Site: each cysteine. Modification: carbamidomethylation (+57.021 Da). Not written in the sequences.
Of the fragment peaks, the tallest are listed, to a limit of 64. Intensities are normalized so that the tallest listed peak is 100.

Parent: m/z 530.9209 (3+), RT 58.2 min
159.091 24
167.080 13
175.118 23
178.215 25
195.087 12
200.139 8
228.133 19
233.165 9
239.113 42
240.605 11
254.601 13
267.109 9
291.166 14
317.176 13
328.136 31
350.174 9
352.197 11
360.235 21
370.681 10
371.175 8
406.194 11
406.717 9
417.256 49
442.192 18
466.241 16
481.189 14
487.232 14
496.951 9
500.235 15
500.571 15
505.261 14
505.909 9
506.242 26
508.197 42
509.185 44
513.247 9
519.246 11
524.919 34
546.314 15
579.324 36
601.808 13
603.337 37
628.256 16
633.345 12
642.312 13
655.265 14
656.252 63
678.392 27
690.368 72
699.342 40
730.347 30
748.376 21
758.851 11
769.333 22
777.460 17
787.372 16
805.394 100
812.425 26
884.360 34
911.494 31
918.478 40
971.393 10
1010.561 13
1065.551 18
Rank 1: QMEHFLDSWK[GG]R
Confidence: 99%
Modified residues: a diglycine remnant of ubiquitin on K10
Molecular formula: C70H103N21O20S
Monoisotopic mass: 1589.7409 Da
Error: -0.0 ppm
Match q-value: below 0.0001
Protein: E3 ubiquitin-protein ligase RNF213 (RNF213, Q63HN8)
Position in protein: 1679-1689
Organism: Homo sapiens
Measured neutral mass: 1589.741 Da
Labelled peaks: 175.118: y(1), 417.256: y(2), 603.337: y(3), 690.368: y(4), 805.394: y(5), 918.478: y(6), 1065.551: y(7), 601.808: y(8)²⁺, 508.197: b(4)-H2O, 509.185: b(4)-NH3, 254.601: b(4)-H2O²⁺, 655.265: b(5)-H2O, 656.252: b(5)-NH3, 328.136: b(5)-H2O²⁺, 769.333: b(6)-NH3, 884.360: b(7)-NH3, 442.192: b(7)-H2O²⁺, 971.393: b(8)-NH3, 524.919: prec-H2O³⁺, 239.113: int(EH-CO), 267.109: int(EH), 513.247: int(HFLD), 159.091: imm(W)

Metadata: The specimen is from Homo sapiens. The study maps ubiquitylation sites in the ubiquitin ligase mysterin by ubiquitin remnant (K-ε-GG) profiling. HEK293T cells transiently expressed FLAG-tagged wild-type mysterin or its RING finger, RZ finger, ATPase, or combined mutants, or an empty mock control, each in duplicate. Sample details: strain: HEK293T; material: cells; genotype: mysterin RING finger mutant (H4014N) overexpression; extract: K-ε-GG ubiquitin remnant peptide enrichment. The protein sample was treated with trypsin for digestion. Instrument used: Orbitrap Fusion Lumos. Fragmentation used: HCD.